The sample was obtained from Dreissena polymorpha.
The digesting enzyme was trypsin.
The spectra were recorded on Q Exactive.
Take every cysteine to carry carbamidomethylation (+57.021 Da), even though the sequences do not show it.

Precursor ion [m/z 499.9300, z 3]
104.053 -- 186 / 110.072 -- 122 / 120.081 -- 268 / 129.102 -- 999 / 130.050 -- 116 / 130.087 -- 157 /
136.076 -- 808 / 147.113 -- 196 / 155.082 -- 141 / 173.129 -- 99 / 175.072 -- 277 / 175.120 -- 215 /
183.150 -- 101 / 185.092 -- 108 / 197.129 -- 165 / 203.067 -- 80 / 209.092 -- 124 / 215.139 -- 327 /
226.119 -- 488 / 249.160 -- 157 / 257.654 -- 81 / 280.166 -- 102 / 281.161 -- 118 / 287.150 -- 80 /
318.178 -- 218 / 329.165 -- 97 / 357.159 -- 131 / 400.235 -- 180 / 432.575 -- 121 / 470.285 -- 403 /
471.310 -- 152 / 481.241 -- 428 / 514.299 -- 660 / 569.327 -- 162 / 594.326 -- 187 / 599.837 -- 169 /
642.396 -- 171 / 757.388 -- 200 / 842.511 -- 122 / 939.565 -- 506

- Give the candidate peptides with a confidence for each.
  1. DSPGAMPSIKPIER (prob. 99%)

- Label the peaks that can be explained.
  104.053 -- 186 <imm M> / 110.072 -- 122 <unknown> / 120.081 -- 268 <unknown> / 129.102 -- 999 <unknown> / 130.050 -- 116 <unknown> / 130.087 -- 157 <unknown> /
136.076 -- 808 <unknown> / 147.113 -- 196 <unknown> / 155.082 -- 141 <unknown> / 173.129 -- 99 <unknown> / 175.072 -- 277 <a2> / 175.120 -- 215 <y1> /
183.150 -- 101 <unknown> / 185.092 -- 108 <unknown> / 197.129 -- 165 <unknown> / 203.067 -- 80 <b2> / 209.092 -- 124 <unknown> / 215.139 -- 327 <unknown> /
226.119 -- 488 <int PGA> / 249.160 -- 157 <unknown> / 257.654 -- 81 <y4++> / 280.166 -- 102 <unknown> / 281.161 -- 118 <unknown> / 287.150 -- 80 <unknown> /
318.178 -- 218 <unknown> / 329.165 -- 97 <unknown> / 357.159 -- 131 <int PGAM> / 400.235 -- 180 <unknown> / 432.575 -- 121 <y12+++> / 470.285 -- 403 <y8++> /
471.310 -- 152 <unknown> / 481.241 -- 428 <unknown> / 514.299 -- 660 <y4> / 569.327 -- 162 <unknown> / 594.326 -- 187 <unknown> / 599.837 -- 169 <y11++> /
642.396 -- 171 <y5> / 757.388 -- 200 <unknown> / 842.511 -- 122 <y7> / 939.565 -- 506 <y8>